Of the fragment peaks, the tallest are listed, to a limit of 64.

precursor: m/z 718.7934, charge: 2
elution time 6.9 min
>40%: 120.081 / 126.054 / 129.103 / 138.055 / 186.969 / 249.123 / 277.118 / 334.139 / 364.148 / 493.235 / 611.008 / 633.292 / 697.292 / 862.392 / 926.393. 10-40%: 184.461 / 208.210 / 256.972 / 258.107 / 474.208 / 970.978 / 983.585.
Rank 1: FESM[Oxidation]TQGM[Oxidation]GSSSR (0.90)
PTMs: oxidation on M4 and oxidation on M8; Molecular formula: C55H89N17O24S2; Calculated monoisotopic mass: 1435.5708 Da; Intensity explained: 54%; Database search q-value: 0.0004
Peaks accounted for:
| m/z | ion |
|---|---|
| 697.292 | y7 |
| 633.292 | y7-CH4SO |
| 249.123 | a2 |
| 862.392 | y9-CH4SO |
| 493.235 | y5 |
| 120.081 | imm. F |
| 926.393 | y9 |
| 277.118 | b2 |
| 364.148 | b3 |

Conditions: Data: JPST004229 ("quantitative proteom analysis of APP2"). Species of origin: Arabidopsis thaliana. Peptides were produced with trypsin as the protease. The instrument in this experiment was Orbitrap Exploris 480; ions were fragmented by HCD.